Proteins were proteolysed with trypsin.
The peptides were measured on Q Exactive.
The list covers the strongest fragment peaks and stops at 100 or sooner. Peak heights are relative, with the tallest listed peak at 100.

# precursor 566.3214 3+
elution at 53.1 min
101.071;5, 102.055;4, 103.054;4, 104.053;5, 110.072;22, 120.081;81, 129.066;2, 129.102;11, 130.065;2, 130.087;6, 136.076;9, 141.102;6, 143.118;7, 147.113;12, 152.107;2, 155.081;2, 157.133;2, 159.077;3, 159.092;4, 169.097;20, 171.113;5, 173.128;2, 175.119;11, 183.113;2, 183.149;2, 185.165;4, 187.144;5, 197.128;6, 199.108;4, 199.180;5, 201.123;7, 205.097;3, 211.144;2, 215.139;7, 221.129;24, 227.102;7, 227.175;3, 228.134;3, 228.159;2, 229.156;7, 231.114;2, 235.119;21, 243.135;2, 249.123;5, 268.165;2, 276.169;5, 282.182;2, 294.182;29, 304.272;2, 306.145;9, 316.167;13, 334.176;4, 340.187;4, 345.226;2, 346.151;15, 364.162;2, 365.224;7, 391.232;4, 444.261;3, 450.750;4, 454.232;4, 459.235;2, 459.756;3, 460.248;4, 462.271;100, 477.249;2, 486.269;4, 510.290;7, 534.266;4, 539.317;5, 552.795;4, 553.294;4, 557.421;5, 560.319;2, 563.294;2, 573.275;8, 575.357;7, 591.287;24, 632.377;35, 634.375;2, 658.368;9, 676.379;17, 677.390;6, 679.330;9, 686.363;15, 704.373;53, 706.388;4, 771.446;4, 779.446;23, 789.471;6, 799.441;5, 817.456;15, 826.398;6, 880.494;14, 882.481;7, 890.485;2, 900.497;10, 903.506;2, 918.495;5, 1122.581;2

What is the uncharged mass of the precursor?
With 1.00728 as the proton mass, (m/z − 1.00728) × 3 = 1695.942 Da.

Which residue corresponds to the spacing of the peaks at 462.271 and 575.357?
For a gap of 113.086, the match is leucine or isoleucine (L/I), with residue mass 113.084.

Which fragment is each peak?
147.11 is y1 +K, 294.18 is y2 +F, 183.11 is y3++ +A, 462.27 is y4 +P, 575.36 is y5 +I, 632.38 is y6 +G, 779.45 is y7 +F, 880.49 is y8 +T, 235.12 is b2 +HP, 364.16 is b3 +E, 477.25 is b4 +I, 534.27 is b5 +G, 591.29 is b6 +G, 704.37 is b7 +L, 817.46 is b8 +L, 459.76 is b9++ +T, 129.10 is y1-H2O, 130.09 is y1-NH3, 276.17 is y2-H2O, 444.26 is y4-H2O, 771.45 is y15-H2O++, 346.15 is b3-H2O, 459.24 is b4-H2O, 573.28 is b6-H2O, 686.36 is b7-H2O, 799.44 is b8-H2O, 900.50 is b9-H2O, 450.75 is b9-H2O++, 552.80 is b11-H2O++, 563.29 is a6, 676.38 is a7, 560.32 is p-H2O+++, 141.10 is internal-PA-CO, 143.12 is internal-IG-CO, 169.10 is internal-PA, 171.11 is internal-IG, 183.15 is internal-IP-CO, 187.14 is internal-LT-CO, 197.13 is internal-LT-H2O, 199.11 is internal-PE-CO, 199.18 is internal-LL-CO, 205.10 is internal-FG, 211.14 is internal-IP, 215.14 is internal-LT, 221.13 is internal-TF-CO, 227.10 is internal-PE, 227.18 is internal-LL, 228.13 is internal-IGG, 231.11 is internal-TF-H2O, 243.14 is internal-EI, 249.12 is internal-TF, 268.17 is internal-GIP, 282.18 is internal-IPA, 306.15 is internal-TFG, 316.17 is internal-PAF, 340.19 is internal-PEI, 454.23 is internal-PEIGG, 102.06 is immonium E, 110.07 is immonium H, 120.08 is immonium F, 553.29 is b11-H2O++ iso1

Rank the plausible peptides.
HPEIGGLLTFGIPAFK
Confidence: firm
Other possibilities: none in contention

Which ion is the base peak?
The signal at m/z 462.271 corresponds to y4, namely the last 4 residues (PAFK), charge 1+.